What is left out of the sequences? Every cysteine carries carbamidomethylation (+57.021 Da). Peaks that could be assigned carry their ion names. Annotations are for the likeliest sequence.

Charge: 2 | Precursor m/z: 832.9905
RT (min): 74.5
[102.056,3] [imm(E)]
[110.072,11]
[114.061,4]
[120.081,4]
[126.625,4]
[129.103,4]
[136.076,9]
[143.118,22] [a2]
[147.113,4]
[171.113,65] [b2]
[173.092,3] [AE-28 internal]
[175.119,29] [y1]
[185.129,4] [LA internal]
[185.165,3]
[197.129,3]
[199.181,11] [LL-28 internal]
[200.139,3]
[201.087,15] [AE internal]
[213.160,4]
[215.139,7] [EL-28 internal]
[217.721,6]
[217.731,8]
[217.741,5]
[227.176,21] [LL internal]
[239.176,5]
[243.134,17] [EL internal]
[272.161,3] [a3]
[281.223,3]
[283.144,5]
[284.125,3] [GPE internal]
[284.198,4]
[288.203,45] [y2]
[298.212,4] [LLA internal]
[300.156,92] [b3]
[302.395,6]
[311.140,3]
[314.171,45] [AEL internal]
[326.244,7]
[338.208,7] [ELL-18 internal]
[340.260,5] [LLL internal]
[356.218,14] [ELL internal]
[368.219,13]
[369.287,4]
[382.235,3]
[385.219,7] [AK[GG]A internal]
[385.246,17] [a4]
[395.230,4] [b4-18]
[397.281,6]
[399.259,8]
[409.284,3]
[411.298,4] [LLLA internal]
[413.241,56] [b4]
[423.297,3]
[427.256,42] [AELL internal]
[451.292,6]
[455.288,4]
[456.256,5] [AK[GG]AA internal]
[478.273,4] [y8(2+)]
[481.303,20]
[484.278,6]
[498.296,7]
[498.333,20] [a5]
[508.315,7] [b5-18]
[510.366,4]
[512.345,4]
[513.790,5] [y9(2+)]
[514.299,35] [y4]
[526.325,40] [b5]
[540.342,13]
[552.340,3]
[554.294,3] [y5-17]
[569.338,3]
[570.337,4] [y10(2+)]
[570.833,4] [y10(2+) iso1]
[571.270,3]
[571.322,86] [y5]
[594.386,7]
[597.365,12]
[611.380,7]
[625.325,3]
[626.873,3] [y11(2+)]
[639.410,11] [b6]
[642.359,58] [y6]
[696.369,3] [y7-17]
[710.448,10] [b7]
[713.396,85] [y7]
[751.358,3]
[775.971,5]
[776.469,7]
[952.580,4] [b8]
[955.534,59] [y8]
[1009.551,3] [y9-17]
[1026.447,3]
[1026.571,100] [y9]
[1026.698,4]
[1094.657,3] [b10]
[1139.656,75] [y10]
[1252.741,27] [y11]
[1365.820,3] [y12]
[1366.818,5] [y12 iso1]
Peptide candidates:
1. VAELLLAK[GG]AAGPELR (almost certain, 99%)
PTMs: a diglycine remnant of ubiquitin on K8
Molecular formula: C74H129N21O22
Monoisotopic mass: 1663.9621 Da
Error: +2.6 ppm
Protein match: Queuosine 5'-phosphate N-glycosylase/hydrolase (QNG1, Q5T6V5)
Taxon: Homo sapiens
Measured neutral mass: 1663.966 Da
Order taken from the database: V1-A2, P12-E13

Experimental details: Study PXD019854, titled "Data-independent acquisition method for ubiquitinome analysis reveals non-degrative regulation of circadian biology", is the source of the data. Sample: Homo sapiens. Sample details: strain: U2OS; material: cells; treatment: MG132 (proteasome inhibitor); dose: 10 µM; time: 4 h; medium: DMEM with 10% fetal bovine serum; extract: diGly (K-ε-GG) antibody enrichment; fraction: pool P1. The peptides result from digestion with trypsin. How were the spectra acquired? On Q Exactive, using HCD.